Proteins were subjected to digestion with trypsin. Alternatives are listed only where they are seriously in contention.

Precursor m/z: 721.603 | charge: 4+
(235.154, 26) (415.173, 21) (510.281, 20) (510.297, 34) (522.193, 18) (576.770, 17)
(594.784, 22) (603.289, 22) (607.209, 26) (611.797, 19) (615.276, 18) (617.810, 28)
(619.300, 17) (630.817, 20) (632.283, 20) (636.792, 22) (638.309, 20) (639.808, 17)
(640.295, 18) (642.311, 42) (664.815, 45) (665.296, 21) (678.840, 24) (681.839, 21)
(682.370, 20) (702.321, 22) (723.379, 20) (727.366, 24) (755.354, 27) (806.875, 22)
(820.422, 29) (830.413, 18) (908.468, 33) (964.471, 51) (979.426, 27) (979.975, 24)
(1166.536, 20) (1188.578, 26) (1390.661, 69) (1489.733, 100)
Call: NGKAEDNYKTTPAVLDSDGSYFLYSK
Match confidence: 0.90
Mods: none | Calculated mass: 2882.3610 Da | Bond coverage: 8 of 25 | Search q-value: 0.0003 | Precursor neutral mass: 2882.383 Da | Order taken from the database: N1-D6, N7-T11, P12-A13, L15-D16, S17-D18, G19-S20, Y21-F22, L23-K26
Assigned peaks:
y4	510.297
b11^2+	611.797
b6	615.276
y11-18^2+	632.283
y6	820.422
y8	964.471
b19-18^2+	979.975
y10	1166.536
b13	1390.661
b14	1489.733